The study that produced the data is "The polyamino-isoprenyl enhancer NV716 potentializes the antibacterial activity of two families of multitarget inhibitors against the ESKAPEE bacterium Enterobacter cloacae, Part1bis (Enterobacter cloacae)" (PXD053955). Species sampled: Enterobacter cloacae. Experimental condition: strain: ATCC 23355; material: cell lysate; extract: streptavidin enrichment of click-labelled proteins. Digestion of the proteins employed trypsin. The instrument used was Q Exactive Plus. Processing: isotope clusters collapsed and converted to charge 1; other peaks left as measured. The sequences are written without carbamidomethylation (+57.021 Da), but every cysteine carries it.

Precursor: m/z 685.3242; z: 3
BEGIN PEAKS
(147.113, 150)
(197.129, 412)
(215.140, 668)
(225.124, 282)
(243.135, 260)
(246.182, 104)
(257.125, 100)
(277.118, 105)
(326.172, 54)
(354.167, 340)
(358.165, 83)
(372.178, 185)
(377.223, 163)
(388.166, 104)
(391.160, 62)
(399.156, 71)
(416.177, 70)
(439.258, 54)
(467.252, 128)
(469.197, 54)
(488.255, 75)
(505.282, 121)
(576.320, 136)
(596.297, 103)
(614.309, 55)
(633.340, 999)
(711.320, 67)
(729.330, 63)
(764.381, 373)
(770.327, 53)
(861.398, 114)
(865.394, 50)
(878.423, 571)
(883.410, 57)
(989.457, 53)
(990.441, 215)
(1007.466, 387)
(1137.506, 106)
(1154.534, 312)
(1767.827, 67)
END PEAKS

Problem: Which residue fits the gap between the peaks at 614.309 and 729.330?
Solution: The residue mass of aspartate (D) is 115.027, which matches the gap of 115.021.

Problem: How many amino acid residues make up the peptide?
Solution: 17 residues long.

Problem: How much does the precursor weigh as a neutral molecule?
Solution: 2052.951 Da, which is the difference m/z − 1.00728 multiplied by 3.

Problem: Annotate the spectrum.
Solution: 147.113 y1, 215.140 a2, 225.124 b2-H2O, 243.135 b2, 246.182 y2, 257.125 internal-GAQ, 277.118 internal-FE, 354.167 b3-H2O, 358.165 internal-LED, 372.178 b3, 377.223 y3, 388.166 internal-MGAQ, 391.160 internal-FEN, 416.177 internal-EDK[Carbamyl], 467.252 b4-H2O, 488.255 y4-NH3, 505.282 y4, 576.320 y5, 596.297 b5-H2O, 614.309 b5, 633.340 y6, 711.320 b11 2+, 729.330 b6, 764.381 y7, 861.398 y8-NH3, 878.423 y8, 883.410 b7-NH3, 989.457 y9-H2O, 990.441 y9-NH3, 1007.466 y9, 1137.506 y10-NH3, 1154.534 y10

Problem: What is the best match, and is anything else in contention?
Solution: EIELEDK[Carbamyl]FENMGAQMVK
Est. probability: 90%